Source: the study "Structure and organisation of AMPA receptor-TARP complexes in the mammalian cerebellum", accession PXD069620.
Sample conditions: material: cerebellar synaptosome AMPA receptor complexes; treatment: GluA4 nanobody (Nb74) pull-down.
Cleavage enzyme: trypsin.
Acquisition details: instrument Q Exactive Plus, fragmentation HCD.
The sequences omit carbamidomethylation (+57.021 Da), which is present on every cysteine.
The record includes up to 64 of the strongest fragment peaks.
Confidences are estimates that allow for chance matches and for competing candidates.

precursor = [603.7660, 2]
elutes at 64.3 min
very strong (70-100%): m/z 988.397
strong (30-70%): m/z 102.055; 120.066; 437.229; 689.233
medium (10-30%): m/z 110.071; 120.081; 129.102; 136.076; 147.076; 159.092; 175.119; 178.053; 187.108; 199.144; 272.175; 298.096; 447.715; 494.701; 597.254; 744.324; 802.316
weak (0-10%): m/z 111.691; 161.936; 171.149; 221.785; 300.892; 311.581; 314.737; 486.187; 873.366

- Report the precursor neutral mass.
  The value is 1205.517 Da, the product of (m/z − 1.00728) and 2.

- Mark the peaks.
  988.397 -> b7+; 120.066 -> y1+; 102.055 -> y1-H2O+; 437.229 -> b3+; 110.071 -> imm. H; 120.081 -> imm. F; 159.092 -> imm. W; 272.175 -> a2+; 744.324 -> b5+; 298.096 -> int. HC; 494.701 -> b7++; 597.254 -> b4+; 873.366 -> b6+

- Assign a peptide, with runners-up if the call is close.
  WIHCFEDVT - 99%